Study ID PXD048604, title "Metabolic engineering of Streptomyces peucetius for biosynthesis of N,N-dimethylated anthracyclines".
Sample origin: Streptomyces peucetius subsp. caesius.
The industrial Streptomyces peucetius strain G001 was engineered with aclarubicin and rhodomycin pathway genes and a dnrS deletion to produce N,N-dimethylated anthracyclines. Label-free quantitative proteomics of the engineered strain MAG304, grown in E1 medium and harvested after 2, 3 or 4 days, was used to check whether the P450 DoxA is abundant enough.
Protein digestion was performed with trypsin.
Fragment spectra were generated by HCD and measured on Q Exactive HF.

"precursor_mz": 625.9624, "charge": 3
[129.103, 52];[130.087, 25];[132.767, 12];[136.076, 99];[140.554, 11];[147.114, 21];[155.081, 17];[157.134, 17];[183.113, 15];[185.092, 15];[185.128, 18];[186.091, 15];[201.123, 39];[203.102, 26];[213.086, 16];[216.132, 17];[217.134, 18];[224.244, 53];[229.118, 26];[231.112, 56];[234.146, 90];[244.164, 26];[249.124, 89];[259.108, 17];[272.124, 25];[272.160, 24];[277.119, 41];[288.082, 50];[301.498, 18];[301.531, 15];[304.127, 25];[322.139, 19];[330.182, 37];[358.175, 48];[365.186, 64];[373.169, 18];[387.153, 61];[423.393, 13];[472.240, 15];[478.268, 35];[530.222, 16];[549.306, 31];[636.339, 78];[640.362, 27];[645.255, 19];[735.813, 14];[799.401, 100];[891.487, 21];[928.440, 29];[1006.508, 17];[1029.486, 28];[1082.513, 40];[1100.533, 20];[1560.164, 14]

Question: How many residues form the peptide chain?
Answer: The peptide has 17 residues.

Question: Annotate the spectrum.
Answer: 147.114 [y1 +K], 234.146 [y2 +S], 365.186 [y3 +M], 478.268 [y4 +L], 549.306 [y5 +A], 636.339 [y6 +S], 799.401 [y7 +Y], 928.440 [y8 +E], 1029.486 [y9 +T], 1100.533 [y10 +A], 277.119 [b2 +EF], 129.103 [y1-H2O], 130.087 [y1-NH3], 216.132 [y2-H2O], 1082.513 [y10-H2O], 259.108 [b2-H2O], 358.175 [b3-H2O], 530.222 [b5-H2O], 645.255 [b6-H2O], 249.124 [a2], 157.134 [int(IA-CO)], 185.128 [int(IA)], 201.123 [int(DI-CO)], 229.118 [int(DI)], 272.124 [int(VGD)], 272.160 [int(SAL)], 288.082 [int(GDD)], 304.127 [int(YSA-H2O)], 322.139 [int(YSA)], 387.153 [int(VGDD)], 136.076 [imm(Y)]

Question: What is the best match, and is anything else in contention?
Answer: EFVGDDIATEYSALMSK - 99%

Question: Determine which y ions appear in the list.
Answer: y1, y2, y3, y4, y5, y6, y7, y8, y9 and y10.

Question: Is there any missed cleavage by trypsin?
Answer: Zero.